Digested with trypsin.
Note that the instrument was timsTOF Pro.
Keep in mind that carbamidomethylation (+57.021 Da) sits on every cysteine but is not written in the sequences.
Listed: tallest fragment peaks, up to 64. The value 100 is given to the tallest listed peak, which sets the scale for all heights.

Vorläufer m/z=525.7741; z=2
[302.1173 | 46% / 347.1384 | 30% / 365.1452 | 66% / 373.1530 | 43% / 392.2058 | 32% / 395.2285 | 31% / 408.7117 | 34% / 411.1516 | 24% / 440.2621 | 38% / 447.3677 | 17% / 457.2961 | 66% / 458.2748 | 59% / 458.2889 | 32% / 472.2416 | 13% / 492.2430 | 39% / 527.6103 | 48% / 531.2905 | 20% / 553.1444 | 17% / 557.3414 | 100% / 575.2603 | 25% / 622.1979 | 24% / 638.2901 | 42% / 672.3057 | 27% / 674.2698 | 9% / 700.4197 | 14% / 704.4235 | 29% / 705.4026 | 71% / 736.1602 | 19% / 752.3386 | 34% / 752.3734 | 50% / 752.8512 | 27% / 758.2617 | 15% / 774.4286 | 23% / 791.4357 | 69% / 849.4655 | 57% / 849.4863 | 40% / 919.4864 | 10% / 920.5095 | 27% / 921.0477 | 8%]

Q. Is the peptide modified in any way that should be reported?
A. No modifications to list.

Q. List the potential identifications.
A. MAGSFVPSVR
Estimated probability: 99%

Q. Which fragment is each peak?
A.
ion	m/z
b4	347.1384
y4-H2O	440.2621
y4	458.2748
y5	557.3414
b6-H2O	575.2603
b7-H2O	672.3057
y7-NH3	774.4286
y7	791.4357
y9	919.4864

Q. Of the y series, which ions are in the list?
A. y4, y5, y7 and y9.